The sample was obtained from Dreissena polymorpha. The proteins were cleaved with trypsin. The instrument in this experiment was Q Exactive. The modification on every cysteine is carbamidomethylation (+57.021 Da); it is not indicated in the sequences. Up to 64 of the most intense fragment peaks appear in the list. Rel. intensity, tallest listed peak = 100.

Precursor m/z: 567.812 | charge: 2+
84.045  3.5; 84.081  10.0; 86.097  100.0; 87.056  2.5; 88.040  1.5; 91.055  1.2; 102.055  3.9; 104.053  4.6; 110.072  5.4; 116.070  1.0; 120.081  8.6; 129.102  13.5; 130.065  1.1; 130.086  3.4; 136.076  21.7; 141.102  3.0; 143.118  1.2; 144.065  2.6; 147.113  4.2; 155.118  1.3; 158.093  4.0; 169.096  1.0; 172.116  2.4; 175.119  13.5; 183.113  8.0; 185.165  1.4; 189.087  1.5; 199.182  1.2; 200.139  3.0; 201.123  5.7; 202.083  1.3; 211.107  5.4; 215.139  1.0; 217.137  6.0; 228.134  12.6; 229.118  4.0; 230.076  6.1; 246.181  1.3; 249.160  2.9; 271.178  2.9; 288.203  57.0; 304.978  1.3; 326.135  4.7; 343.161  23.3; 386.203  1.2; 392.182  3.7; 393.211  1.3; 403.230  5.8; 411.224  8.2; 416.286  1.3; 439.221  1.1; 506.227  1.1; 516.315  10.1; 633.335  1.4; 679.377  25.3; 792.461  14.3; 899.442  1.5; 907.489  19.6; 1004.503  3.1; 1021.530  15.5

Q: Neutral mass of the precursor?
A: First m/z − 1.00728, then × 2: 1133.609 Da.

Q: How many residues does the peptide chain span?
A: Peptide length = 9 residues.

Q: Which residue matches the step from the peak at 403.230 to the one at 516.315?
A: The residue matching the gap of 113.085 is leucine or isoleucine (L/I), residue mass 113.084.

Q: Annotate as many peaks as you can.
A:
- 86.097: imm. L/I
- 87.056: imm. N
- 88.040: imm. D
- 136.076: imm. Y
- 158.093: y1-NH3
- 175.119: y1
- 200.139: a2
- 201.123: internal DL-CO
- 202.083: internal ND-CO
- 211.107: b2-NH3
- 228.134: b2
- 229.118: internal DL
- 230.076: internal ND
- 271.178: y2-NH3
- 288.203: y2
- 326.135: b3-NH3
- 343.161: b3
- 386.203: y3-NH3
- 392.182: internal DLY
- 403.230: y3
- 439.221: b4-NH3
- 506.227: internal NDLY
- 516.315: y4
- 679.377: y5
- 792.461: y6
- 907.489: y7
- 1004.503: y8-NH3
- 1021.530: y8

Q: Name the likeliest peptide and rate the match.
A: INDLYIDLR
Reliability: 99%
Competing matches: -

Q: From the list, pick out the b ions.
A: b2 and b3.

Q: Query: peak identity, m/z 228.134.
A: The ion at m/z 228.134 is b2, corresponding to the first 2 residues (IN), charge 1+.

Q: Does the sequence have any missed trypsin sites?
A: None present.